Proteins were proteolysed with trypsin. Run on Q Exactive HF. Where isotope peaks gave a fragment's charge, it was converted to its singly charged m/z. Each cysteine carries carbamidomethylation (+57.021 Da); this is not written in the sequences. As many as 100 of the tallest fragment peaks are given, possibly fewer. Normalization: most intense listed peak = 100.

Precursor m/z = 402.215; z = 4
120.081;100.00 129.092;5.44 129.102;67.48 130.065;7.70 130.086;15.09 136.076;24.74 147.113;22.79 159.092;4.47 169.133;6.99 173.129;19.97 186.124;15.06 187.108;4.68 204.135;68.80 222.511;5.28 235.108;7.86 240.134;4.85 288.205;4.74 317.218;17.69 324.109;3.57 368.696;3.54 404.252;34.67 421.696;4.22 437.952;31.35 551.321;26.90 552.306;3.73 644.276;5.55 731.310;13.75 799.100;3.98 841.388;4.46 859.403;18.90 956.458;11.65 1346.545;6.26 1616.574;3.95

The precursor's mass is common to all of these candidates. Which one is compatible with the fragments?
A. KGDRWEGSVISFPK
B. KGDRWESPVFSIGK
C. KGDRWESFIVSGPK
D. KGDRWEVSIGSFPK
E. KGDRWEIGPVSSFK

The peptide is KGDRWESPVFSIGK (B). How many b and y ions match? 2 for A, 8 for B, 3 for C, 2 for D and 2 for E.

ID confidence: 0.99
Ions assigned: 147.113 y1 | 204.135 y2 | 317.218 y3 | 404.252 y4 | 551.321 y5 | 186.124 b2 | 859.403 b7 | 956.458 b8 | 129.102 y1-H2O | 130.086 y1-NH3 | 187.108 y2-NH3 | 421.696 b7-NH3++ | 235.108 int. FS | 120.081 immonium F | 159.092 immonium W